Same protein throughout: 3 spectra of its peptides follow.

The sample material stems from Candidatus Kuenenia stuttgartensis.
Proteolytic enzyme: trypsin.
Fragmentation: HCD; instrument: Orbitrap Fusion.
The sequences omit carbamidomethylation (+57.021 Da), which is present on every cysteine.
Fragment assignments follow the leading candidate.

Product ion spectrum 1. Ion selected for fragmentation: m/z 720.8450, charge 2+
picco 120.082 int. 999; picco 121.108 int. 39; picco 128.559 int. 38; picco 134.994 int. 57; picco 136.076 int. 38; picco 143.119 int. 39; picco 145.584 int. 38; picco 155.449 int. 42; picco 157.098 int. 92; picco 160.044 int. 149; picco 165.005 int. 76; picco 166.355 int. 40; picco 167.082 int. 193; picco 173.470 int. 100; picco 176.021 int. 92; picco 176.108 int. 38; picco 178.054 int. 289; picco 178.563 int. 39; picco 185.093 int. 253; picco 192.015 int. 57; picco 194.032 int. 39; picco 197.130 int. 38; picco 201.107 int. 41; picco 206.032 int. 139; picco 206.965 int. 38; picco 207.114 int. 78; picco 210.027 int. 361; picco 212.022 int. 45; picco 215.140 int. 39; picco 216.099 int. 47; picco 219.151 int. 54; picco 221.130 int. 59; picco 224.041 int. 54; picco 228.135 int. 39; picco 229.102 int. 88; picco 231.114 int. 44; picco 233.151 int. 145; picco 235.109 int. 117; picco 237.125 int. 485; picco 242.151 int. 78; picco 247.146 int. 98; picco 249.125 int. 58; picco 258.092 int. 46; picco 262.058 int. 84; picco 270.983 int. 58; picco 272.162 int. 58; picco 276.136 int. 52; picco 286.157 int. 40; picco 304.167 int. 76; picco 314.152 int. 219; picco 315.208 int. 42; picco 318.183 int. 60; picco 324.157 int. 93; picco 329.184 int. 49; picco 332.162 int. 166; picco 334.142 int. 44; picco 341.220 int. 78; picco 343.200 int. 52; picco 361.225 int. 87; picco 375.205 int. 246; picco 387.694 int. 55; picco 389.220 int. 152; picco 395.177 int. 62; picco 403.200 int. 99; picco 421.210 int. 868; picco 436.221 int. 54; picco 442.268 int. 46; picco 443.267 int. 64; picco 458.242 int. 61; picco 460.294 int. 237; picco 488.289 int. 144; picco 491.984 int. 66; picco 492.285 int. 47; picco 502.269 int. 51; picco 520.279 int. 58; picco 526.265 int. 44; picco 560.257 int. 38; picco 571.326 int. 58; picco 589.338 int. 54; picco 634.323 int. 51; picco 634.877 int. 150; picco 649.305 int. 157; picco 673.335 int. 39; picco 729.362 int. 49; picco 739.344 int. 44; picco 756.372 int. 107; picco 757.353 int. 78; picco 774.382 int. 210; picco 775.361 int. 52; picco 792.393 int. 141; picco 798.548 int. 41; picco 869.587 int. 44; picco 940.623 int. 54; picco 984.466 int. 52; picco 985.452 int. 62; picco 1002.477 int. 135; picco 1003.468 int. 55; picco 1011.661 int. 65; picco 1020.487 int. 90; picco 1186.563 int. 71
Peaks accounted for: 237.125 y2; 324.157 y3; 421.210 y4; 649.305 y6; 249.125 b2; 520.279 b5; 634.323 b6; 792.393 b8; 1020.487 b10; 403.200 y4-H2O; 231.114 b2-H2O; 332.162 b3-H2O; 502.269 b5-H2O; 673.335 b7-H2O; 774.382 b8-H2O; 775.361 b8-NH3; 1002.477 b10-H2O; 1003.468 b10-NH3; 1186.563 b12-H2O; 221.130 a2; 492.285 a5; 272.162 internal TGL; 560.257 internal PMPSF; 120.082 F immonium
Ranked matches:
* FTTGLNGTPMPSFA (secure)

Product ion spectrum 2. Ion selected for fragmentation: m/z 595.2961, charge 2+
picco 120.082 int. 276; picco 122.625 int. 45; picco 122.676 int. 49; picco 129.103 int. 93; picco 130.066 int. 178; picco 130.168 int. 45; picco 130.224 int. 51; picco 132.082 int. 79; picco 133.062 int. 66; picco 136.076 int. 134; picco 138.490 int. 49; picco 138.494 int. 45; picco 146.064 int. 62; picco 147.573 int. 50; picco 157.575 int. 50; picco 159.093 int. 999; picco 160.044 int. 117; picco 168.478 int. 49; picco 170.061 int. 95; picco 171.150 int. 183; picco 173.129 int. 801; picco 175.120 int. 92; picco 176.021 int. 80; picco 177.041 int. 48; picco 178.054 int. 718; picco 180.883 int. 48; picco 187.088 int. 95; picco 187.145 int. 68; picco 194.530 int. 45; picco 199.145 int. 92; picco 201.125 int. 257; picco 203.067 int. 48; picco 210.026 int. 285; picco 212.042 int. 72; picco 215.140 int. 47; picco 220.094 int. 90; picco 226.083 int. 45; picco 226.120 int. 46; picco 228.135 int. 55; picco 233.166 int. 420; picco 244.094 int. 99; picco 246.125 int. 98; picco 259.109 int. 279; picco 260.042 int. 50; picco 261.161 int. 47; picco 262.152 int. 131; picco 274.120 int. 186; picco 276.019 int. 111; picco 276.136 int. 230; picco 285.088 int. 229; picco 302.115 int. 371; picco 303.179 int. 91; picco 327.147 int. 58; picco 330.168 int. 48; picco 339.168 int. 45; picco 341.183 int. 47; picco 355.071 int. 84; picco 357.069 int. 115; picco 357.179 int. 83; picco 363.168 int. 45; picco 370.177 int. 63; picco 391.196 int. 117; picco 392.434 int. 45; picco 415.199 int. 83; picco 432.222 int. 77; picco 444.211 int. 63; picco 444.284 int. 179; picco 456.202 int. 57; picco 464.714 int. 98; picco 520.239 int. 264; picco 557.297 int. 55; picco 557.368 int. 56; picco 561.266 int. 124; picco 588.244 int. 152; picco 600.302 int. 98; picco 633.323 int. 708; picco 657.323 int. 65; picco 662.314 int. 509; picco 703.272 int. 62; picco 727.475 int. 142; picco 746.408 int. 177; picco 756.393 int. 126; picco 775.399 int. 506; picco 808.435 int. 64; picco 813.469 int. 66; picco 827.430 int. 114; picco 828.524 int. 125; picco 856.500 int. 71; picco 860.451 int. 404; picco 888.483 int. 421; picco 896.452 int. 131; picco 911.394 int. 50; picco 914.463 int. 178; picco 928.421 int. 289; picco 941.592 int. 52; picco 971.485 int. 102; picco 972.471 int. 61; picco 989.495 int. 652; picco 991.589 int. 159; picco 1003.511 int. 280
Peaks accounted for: 175.120 y1; 303.179 y2; 432.222 y3; 561.266 y4; 662.314 y5; 775.399 y6; 888.483 y7; 1003.511 y8; 302.115 b2; 415.199 b3; 274.120 a2; 159.093 W immonium
Ranked matches:
* WDILTEEQR (secure)

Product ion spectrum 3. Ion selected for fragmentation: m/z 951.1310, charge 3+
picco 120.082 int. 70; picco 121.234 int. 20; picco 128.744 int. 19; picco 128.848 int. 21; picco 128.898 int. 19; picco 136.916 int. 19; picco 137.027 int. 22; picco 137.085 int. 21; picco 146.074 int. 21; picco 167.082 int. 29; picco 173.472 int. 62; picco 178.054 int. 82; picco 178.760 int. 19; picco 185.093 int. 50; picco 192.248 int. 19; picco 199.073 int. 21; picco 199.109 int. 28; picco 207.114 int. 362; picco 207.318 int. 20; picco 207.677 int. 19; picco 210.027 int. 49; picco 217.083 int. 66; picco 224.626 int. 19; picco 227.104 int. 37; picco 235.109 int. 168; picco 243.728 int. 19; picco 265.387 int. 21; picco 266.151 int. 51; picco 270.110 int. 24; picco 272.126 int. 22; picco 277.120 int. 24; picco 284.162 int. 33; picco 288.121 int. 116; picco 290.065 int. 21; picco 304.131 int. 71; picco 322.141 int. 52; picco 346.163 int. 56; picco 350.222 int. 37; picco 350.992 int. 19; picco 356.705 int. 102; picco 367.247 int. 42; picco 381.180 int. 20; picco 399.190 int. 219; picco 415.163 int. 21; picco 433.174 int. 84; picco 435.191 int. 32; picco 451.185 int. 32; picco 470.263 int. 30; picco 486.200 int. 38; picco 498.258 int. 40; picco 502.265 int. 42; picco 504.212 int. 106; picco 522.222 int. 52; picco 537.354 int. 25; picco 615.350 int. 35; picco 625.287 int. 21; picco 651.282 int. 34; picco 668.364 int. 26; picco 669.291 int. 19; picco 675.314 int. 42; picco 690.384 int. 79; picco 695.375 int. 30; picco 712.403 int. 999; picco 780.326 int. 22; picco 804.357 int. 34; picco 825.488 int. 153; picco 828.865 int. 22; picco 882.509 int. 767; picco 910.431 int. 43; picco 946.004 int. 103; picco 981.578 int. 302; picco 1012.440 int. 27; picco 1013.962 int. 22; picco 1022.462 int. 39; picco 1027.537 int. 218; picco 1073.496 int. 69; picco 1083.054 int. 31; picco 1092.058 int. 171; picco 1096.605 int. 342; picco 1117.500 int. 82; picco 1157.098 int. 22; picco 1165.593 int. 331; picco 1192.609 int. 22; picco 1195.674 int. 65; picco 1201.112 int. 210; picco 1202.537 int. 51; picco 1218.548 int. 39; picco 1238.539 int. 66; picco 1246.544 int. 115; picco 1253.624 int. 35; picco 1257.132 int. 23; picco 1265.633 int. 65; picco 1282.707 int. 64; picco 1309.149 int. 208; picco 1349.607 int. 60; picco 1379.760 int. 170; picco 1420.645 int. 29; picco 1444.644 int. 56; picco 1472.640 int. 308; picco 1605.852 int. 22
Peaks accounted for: 346.163 y3; 502.265 y4; 615.350 y5; 712.403 y6; 356.705 y6++; 825.488 y7; 882.509 y8; 981.578 y9; 1096.605 y10; 1195.674 y11; 1282.707 y12; 1379.760 y13; 690.384 y13++; 1605.852 y15; 946.004 y17++; 1027.537 y18++; 1092.058 y19++; 1165.593 y20++; 1201.112 y21++; 1265.633 y22++; 1309.149 y23++; 235.109 b2; 322.141 b3; 451.185 b4; 522.222 b5; 669.291 b6; 1117.500 b9; 1246.544 b10; 1472.640 b12; 828.865 b14++; 1013.962 b18++; 1253.624 b22++; 695.375 y6-NH3; 1083.054 y19-H2O++; 1192.609 y21-NH3++; 304.131 b3-H2O; 433.174 b4-H2O; 504.212 b5-H2O; 651.282 b6-H2O; 780.326 b7-H2O; 207.114 a2; 1218.548 a10; 1444.644 a12; 167.082 internal PS-H2O; 185.093 internal PS; 199.073 internal SE-H2O; 199.109 internal PT; 217.083 internal SE; 227.104 internal EP; 266.151 internal PSV-H2O; 270.110 internal SEA-H2O; 272.126 internal DVG; 277.120 internal FE; 284.162 internal PSV; 288.121 internal SEA; 367.247 internal PLR; 399.190 internal PSVD; 435.191 internal FSEA; 498.258 internal PSVDV; 625.287 internal PEPSVD; 120.082 F immonium
Ranked matches:
* SFSEAFEYREPEPSVDVGLPLRPTE (secure)

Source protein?
C-type diheme-containing protein (KsCSTR_49500, Q1PVE1, Kuenenia stuttgartiensis).

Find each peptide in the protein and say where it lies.
WDILTEEQR (115-123), SFSEAFEYREPEPSVDVGLPLRPTE (132-156), FTTGLNGTPMPSFA (221-234).

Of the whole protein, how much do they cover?
48 of 260 residues; coverage 18%.